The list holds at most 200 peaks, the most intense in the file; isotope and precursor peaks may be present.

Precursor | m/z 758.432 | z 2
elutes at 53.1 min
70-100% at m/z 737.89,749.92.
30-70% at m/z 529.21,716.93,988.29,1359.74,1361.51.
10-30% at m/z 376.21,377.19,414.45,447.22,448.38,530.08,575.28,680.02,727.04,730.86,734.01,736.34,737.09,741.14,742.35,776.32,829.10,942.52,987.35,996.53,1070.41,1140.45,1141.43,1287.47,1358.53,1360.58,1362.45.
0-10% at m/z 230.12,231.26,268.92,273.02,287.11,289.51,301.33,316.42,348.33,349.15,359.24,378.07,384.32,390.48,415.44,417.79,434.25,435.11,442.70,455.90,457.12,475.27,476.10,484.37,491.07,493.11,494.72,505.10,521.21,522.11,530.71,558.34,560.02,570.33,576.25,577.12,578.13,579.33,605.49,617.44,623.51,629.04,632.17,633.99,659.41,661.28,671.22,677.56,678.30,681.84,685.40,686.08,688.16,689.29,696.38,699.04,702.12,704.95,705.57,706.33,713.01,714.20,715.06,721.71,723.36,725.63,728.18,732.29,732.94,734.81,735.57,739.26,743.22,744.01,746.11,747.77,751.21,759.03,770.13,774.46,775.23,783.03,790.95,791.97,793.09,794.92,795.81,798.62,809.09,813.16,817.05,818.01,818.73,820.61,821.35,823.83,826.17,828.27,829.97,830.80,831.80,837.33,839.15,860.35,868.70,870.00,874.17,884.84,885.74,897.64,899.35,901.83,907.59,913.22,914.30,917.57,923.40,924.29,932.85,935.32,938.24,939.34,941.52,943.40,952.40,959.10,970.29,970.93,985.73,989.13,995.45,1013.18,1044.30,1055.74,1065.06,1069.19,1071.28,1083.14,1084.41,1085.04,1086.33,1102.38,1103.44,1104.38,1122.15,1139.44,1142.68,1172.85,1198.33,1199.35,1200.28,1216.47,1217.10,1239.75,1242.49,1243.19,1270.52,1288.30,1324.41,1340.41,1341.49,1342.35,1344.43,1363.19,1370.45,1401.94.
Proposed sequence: (+229.16)-FGSGYSLQAK(+229.16)
Certainty: confident, 99%
Chemical formula: C64[13C]8H112N14[15N]2O19; Calculated mass: 1514.8499 Da; Cleavages seen: 8 of 9; Source protein: Phospholipid-transporting ATPase ABCA3 (Abca3, Q8R420); Residues: 1605-1614; Observed mass: 1514.849 Da; Stretches of unproven order: Y5-S6
Explained peaks:
ion	m/z
a1	349.15
y1	376.21
b1	377.19
b1 13C	378.07
b2	434.25
y2	447.22
b3	521.21
y3	575.28
y3 13C	576.25
b4	578.13
b4 13C	579.33
b6	828.27
b7-18	923.40
b7-18 13C	924.29
b7	941.52
y7	995.45
y9	1139.44
b9	1140.45
b9 13C	1141.43

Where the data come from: Organism(s): Mus musculus. The peptides come from proteins digested with trypsin. For these spectra the fragmentation method was CID. Expect fragment mass errors of up to 0.5 m/z.